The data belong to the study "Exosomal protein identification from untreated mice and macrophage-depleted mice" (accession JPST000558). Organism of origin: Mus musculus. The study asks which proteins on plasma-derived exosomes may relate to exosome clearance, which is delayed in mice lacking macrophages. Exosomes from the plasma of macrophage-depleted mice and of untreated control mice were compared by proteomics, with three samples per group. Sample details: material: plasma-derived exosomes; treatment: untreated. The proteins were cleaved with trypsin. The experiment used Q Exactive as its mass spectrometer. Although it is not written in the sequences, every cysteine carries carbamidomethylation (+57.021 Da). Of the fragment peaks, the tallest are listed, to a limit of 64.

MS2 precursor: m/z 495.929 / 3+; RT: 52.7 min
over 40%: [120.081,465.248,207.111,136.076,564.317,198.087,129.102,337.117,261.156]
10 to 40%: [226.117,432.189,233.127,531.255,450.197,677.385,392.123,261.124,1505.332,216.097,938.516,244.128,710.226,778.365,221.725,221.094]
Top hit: SFNTVPYIVGFNK - high, 90%
Modifications: none; Intensity explained: 79%; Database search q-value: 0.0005; Protein's organism: Mus musculus; Stretches of unproven order: S1-T4, V5-I8, G10-F11, N12-K13
Peak annotations:
  120.08 imm F
  129.10 y1-H2O
  136.08 imm Y
  198.09 NT-H2O internal
  207.11 a2
  216.10 NT internal
  233.13 y4^2+
  244.13 y2-NH3
  261.12 PY internal
  261.16 y2
  432.19 b4-H2O
  450.20 b4
  465.25 y4
  531.26 b5-H2O
  564.32 y5